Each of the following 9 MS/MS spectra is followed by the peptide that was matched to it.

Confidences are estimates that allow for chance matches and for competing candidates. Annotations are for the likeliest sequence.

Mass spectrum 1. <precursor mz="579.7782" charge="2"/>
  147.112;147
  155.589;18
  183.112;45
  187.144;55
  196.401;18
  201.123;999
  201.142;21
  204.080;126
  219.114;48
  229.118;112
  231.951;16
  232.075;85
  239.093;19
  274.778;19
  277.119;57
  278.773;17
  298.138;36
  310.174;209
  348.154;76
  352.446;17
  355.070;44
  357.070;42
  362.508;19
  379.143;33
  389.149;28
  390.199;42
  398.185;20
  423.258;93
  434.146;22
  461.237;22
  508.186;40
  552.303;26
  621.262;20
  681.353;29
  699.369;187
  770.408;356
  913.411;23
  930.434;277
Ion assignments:
- 147.112: y(1)
- 310.174: y(2)
- 423.258: y(3)
- 552.303: y(4)
- 699.369: y(5)
- 770.408: y(6)
- 930.434: y(7)
- 229.118: b(2)
- 389.149: b(3)
- 681.353: y(5)-H2O
- 913.411: y(7)-NH3
- 201.123: a(2)
- 204.080: int. C[Carbamidomethyl]A-CO
- 219.114: int. AF
- 232.075: int. C[Carbamidomethyl]A
- 277.119: int. FE
- 348.154: int. AFE
- 379.143: int. C[Carbamidomethyl]AF
- 390.199: int. FEL
- 461.237: int. AFEL
- 508.186: int. C[Carbamidomethyl]AFE
Proposed peptide: DLC[Carbamidomethyl]AFELYK (confidence 0.99)
Elemental formula: C53H79N11O16S | Intensity explained: 87% | Taxon: Caenorhabditis elegans | Precursor neutral mass: 1157.542 Da

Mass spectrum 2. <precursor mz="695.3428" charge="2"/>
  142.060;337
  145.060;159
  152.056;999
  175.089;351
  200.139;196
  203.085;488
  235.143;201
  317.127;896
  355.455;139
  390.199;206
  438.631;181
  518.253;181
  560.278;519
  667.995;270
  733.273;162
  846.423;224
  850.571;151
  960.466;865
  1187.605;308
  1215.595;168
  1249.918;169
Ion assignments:
- 390.199: y(3)
- 518.253: y(4)
- 846.423: y(7)
- 960.466: y(8)
- 1187.605: y(10)
- 203.085: b(2)
- 317.127: b(3)
- 175.089: a(2)
Proposed peptide: MANLNSQIQDQK (confidence 0.99)
Elemental formula: C56H96N18O21S | Intensity explained: 49% | Taxon: Caenorhabditis elegans | Precursor neutral mass: 1388.671 Da

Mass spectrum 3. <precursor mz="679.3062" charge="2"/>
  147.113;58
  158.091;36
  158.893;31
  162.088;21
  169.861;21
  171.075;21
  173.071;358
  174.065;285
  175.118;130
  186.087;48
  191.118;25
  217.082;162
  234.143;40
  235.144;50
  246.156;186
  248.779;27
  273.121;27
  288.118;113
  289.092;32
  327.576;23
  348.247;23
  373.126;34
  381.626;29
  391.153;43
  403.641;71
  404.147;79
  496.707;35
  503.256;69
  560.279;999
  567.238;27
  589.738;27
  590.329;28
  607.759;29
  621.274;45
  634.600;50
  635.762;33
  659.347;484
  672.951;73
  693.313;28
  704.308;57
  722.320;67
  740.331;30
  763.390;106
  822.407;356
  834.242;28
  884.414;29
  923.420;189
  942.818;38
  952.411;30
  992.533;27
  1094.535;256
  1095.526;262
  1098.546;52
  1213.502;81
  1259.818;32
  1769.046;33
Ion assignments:
- 147.113: y(1)
- 234.143: y(2)
- 763.390: y(7)
- 923.420: y(8)
- 217.082: b(2)
- 288.118: b(3)
Proposed peptide: TDAFC[Carbamidomethyl]TQSNVSK (confidence 0.90)
Elemental formula: C55H88N16O22S | Intensity explained: 12% | Taxon: Caenorhabditis elegans | Precursor neutral mass: 1356.598 Da

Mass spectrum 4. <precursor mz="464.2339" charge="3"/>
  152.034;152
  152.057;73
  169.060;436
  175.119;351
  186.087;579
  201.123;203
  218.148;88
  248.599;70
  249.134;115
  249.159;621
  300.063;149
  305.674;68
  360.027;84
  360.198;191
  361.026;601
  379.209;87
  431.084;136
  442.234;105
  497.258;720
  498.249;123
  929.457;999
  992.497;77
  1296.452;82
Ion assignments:
- 175.119: y(1)
- 360.198: y(3)
- 497.258: y(4)
- 249.134: y(4)++
- 305.674: y(5)++
- 379.209: y(6)++
- 929.457: y(8)
- 186.087: b(2)
- 169.060: b(2)-NH3
Proposed peptide: GQYLGDFIHANR (confidence 0.99)
Elemental formula: C62H91N19O18 | Intensity explained: 58% | Precursor neutral mass: 1389.680 Da

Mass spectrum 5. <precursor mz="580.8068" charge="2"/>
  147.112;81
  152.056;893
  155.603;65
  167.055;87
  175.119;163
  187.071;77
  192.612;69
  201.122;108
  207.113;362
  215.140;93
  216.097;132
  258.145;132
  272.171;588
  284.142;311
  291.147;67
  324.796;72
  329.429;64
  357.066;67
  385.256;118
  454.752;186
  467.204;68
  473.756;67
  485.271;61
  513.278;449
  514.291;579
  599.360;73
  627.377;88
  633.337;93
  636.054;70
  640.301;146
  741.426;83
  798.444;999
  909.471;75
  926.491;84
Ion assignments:
- 175.119: y(1)
- 272.171: y(2)
- 385.256: y(3)
- 514.291: y(4)
- 627.377: y(5)
- 741.426: y(6)
- 798.444: y(7)
- 926.491: y(8)
- 909.471: y(8)-NH3
- 454.752: y(8)-H2O++
- 207.113: a(2)
- 216.097: int. SQ
Proposed peptide: FSQGNLEIPR (confidence 0.99)
Elemental formula: C51H81N15O16 | Intensity explained: 52% | Taxon: Caenorhabditis elegans | Precursor neutral mass: 1159.599 Da

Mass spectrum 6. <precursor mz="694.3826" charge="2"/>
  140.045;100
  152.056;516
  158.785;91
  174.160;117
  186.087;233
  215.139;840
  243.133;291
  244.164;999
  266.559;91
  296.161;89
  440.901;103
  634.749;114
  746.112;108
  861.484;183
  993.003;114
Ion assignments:
- 244.164: y(2)
- 861.484: y(8)
- 243.133: b(2)
- 296.161: b(3)-H2O
- 215.139: a(2)
- 186.087: int. AN
Proposed peptide: EIANVGSNFLVPK (confidence 0.90)
Elemental formula: C63H102N16O19 | Intensity explained: 66% | Taxon: Caenorhabditis elegans | Precursor neutral mass: 1386.751 Da

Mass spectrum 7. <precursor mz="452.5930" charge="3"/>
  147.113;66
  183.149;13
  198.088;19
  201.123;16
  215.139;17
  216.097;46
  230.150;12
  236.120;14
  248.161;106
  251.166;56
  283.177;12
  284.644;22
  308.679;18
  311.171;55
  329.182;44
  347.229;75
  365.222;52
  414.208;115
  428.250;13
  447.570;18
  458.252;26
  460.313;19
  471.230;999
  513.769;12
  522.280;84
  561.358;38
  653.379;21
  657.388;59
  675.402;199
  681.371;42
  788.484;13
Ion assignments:
- 147.113: y(1)
- 248.161: y(2)
- 347.229: y(3)
- 460.313: y(4)
- 561.358: y(5)
- 675.402: y(6)
- 788.484: y(7)
- 414.208: b(4)
- 471.230: b(5)
- 236.120: b(5)++
- 284.644: b(6)++
- 681.371: b(7)
- 230.150: y(2)-H2O
- 657.388: y(6)-H2O
- 198.088: int. NT-H2O
- 201.123: int. VT
- 215.139: int. TI
- 216.097: int. NT
- 311.171: int. INT-H2O
- 329.182: int. INT
- 428.250: int. NTIV
Proposed peptide: RAADGPINTIVTK (confidence 0.99)
Elemental formula: C58H102N18O19 | Intensity explained: 86% | Taxon: Caenorhabditis elegans | Precursor neutral mass: 1354.757 Da

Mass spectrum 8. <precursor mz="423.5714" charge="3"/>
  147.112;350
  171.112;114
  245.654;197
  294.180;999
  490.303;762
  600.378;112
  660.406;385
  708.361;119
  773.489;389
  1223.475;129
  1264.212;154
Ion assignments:
- 147.112: y(1)
- 294.180: y(2)
- 490.303: y(4)
- 245.654: y(4)++
- 660.406: y(6)
- 773.489: y(7)
- 171.112: int. LG
Proposed peptide: AGTEHLGLPVFK (confidence 0.90)
Elemental formula: C59H93N15O16 | Intensity explained: 86% | Taxon: Caenorhabditis elegans | Precursor neutral mass: 1267.692 Da

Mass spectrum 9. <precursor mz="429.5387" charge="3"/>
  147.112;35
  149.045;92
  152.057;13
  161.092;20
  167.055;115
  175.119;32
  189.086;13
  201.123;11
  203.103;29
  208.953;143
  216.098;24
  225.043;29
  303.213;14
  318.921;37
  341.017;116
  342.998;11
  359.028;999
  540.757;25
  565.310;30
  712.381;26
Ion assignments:
- 147.112: y(1)
- 303.213: y(2)
- 565.310: y(4)
- 712.381: y(5)
- 189.086: b(2)
- 540.757: y(8)-H2O++
- 161.092: a(2)
Proposed peptide: TSQEEFFDRK (confidence 0.90)
Elemental formula: C56H83N15O20 | Intensity explained: 9% | Taxon: Caenorhabditis elegans | Precursor neutral mass: 1285.594 Da

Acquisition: Sample source (organism): Caenorhabditis elegans. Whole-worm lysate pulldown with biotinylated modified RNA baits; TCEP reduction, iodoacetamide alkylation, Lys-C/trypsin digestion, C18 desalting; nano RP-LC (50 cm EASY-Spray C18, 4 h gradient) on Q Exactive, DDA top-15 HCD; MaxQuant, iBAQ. The proteins underwent trypsin digestion. Instrument of acquisition: Q Exactive. Charge deconvolution was applied to those fragments whose charge was readable.